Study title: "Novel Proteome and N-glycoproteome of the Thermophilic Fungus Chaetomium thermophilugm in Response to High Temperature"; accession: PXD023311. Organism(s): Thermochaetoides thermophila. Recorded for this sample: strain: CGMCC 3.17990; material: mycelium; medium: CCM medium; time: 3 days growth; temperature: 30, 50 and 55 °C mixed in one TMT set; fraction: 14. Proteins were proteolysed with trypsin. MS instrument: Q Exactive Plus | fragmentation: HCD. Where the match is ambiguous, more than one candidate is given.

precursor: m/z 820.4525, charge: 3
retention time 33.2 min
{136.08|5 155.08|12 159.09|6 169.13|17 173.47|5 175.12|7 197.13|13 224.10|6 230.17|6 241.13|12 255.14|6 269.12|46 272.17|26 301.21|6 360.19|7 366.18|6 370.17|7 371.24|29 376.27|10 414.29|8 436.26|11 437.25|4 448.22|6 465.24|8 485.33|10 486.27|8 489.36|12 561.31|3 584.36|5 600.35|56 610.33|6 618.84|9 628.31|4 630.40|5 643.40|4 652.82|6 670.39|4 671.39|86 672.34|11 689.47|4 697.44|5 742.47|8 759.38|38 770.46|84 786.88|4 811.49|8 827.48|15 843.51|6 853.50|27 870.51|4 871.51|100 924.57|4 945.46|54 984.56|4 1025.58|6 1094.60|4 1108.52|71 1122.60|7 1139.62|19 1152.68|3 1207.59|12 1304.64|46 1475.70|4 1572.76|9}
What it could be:
#1 (tmt)-TPGVIGGLLDVDC(cam)DESIIK(tmt) | 0.90
Bond coverage: 8 of 18
Organism: Chaetomium thermophilum
Observed mass: 2458.336 Da
Stretches of unproven order: T1-V4, L9-D10, V11-E15, S16-I17
Fragment assignments:
ion	m/z
whole tag	230.17
y(1)	376.27
y(2)	489.36
b(4)	584.36
y(4)	689.47
b(5)	697.44
b(7)	811.49
b(8)	924.57
b(10)	1152.68